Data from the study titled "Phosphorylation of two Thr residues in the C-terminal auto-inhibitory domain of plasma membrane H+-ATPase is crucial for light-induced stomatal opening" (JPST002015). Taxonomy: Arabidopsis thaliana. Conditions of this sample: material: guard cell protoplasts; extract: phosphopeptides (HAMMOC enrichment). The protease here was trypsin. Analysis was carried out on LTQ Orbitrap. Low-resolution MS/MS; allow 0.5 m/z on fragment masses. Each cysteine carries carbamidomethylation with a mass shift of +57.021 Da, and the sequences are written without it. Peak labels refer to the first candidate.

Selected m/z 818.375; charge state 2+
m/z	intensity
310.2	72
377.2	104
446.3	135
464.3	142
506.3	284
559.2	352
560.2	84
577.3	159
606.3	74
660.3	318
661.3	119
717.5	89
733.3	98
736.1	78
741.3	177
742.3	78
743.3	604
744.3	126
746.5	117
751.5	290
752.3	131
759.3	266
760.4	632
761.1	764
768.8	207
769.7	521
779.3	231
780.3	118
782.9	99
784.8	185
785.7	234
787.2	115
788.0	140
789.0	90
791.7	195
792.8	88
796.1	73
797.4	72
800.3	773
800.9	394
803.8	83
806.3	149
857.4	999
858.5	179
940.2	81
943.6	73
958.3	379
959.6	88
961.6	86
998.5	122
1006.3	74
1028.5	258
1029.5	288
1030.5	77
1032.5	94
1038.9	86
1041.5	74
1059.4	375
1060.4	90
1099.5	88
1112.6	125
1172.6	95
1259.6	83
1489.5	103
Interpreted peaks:
310.2	y2 +YK
506.3	y4 +PV
760.4	y6 +SS[+79.9663]
857.4	y7 +P
958.3	y8 +T
1059.4	y9 +T
1172.6	y10 +L
1259.6	y11 +S
377.2	b3 +[-17.0265]-QHQ
464.3	b4 +S
577.3	b5 +L
779.3	b7 +TT
1489.5	b13
743.3	y6-NH3
759.3	y7-H3PO4
961.6	y9-H3PO4
1041.5	y9-H2O
446.3	b4-H2O
559.2	b5-H2O
660.3	b6-H2O
1032.5	b10-H3PO4
769.7	precursor-H3PO4++
744.3	y6-NH3 iso1
780.3	b7 iso1
858.5	y7 iso1
1060.4	y9 iso1
Rank 1: [-17.0265]-QHQSLTTPSS[+79.9663]PVYK
Confidence in the match: highly likely
Alternatives: [-17.0265]-QHQSLTTPS[+79.9663]SPVYK (less likely)
Localization is not certain.
Modifications: cyclisation to pyroglutamate on the N-terminus and phosphorylation on S10
Molecular formula: C69H107N18O26P
Theoretical neutral mass: 1634.7342 Da
Share of listed intensity explained: 51%
Cleavages seen: 9 of 13
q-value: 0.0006
Precursor neutral mass: 1634.735 Da